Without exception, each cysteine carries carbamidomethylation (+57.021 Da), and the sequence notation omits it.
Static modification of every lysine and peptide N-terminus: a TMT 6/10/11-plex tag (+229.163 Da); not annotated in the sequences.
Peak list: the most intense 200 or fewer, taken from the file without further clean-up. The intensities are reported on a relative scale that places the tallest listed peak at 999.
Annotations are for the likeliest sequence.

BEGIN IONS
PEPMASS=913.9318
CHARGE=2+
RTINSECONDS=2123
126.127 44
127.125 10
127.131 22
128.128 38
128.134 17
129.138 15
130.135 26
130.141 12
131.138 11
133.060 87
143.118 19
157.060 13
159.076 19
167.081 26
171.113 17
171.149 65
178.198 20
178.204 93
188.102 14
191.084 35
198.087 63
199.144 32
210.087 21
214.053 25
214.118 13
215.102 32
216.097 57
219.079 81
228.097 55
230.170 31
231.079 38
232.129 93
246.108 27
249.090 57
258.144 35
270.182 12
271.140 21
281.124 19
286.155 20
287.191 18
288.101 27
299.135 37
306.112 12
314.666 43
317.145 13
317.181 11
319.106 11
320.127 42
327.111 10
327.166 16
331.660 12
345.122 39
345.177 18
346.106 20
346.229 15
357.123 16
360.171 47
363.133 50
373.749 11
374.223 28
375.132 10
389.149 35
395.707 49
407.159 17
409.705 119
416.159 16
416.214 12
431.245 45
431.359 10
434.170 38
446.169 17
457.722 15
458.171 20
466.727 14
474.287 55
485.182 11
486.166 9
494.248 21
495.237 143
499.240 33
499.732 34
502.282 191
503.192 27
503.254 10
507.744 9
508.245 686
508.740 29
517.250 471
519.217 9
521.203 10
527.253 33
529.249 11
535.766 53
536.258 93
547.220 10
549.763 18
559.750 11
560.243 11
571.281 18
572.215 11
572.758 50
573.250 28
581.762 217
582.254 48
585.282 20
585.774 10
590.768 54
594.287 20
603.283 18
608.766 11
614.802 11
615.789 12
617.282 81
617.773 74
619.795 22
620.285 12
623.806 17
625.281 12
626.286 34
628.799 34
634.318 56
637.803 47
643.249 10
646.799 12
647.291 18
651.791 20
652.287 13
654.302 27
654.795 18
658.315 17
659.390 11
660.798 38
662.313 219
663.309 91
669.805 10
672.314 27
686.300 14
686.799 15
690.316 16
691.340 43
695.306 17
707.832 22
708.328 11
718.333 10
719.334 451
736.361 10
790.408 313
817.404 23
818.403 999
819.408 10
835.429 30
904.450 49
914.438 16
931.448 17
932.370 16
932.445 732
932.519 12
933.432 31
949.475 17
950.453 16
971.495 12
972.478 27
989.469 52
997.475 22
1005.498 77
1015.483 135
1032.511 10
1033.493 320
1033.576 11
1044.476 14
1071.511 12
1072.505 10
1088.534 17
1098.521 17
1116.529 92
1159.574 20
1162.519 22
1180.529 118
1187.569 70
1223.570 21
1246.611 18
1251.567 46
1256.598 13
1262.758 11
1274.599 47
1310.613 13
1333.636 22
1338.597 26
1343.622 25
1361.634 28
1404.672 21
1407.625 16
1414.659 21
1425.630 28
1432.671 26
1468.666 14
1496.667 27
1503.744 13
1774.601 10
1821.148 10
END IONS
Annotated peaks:
133.060: y1 +N
232.129: y2 +V
287.191: b1 +G
374.223: b2 +S
431.245: b3 +G
502.282: b4 +A
662.313: b5 +C
719.334: b6 +G
818.403: b7 +V
932.445: b8 +N
1033.493: b9 +T
1180.529: b10 +M[Oxidation]
1251.567: b11 +A
1338.597: b12 +S
1425.630: b13 +S
1496.667: b14 +A
214.118: y2-18
215.102: y2-17
1015.483: b9-18
1116.529: b10-64
1162.519: b10-18
1187.569: b11-64
1274.599: b12-64
1361.634: b13-64
1407.625: b13-18
1432.671: b14-64
346.229: a2
474.287: a4
634.318: a5
691.340: a6
790.408: a7
904.450: a8
1005.498: a9
1223.570: a11
1468.666: a14
143.118: internal-AV-28
159.076: internal-AS
171.113: internal-AV
171.149: internal-VV-28
188.102: internal-NT-28
191.084: internal-M[Oxidation]A-28
198.087: internal-NT-18
199.144: internal-VV
216.097: internal-NT
219.079: internal-M[Oxidation]A
228.097: internal-ASS-18
231.079: internal-TM[Oxidation]-18
246.108: internal-ASS
249.090: internal-TM[Oxidation]
258.144: internal-SAV
270.182: internal-AVV
271.140: internal-GVN
288.101: internal-M[Oxidation]AS-18
306.112: internal-M[Oxidation]AS
317.145: internal-ASSA
320.127: internal-TM[Oxidation]A
345.122: internal-NTM[Oxidation]-18
345.177: internal-SSAV
363.133: internal-NTM[Oxidation]
407.159: internal-TM[Oxidation]AS
434.170: internal-NTM[Oxidation]A
230.170: whole tag
126.127: tag reporter
127.125: tag reporter
127.131: tag reporter
128.128: tag reporter
128.134: tag reporter
129.138: tag reporter
130.135: tag reporter
130.141: tag reporter
131.138: tag reporter
819.408: b7 isotope
Assignment: GSGACGVNTM[Oxidation]ASSAVVN - 99%
Modified residues: oxidation on M10 | Molecular formula: C69[13C]4H124N21[15N]O28S2 | Explained intensity: 56% | Organism: Mus musculus

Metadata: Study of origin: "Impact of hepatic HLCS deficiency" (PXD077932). Source species: Mus musculus. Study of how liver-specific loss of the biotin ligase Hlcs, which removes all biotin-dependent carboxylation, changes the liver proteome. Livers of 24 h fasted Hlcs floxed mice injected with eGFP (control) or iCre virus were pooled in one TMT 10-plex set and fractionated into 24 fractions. Recorded for this sample: run type: fraction series; material: liver; genotype: Hlcs floxed; time: 24 h fasted; tmt mix: eGFP-injected control and iCre-injected Hlcs liver knockout; fraction: 9. enzyme=trypsin. Instrument = Orbitrap Fusion Lumos; fragmentation = HCD.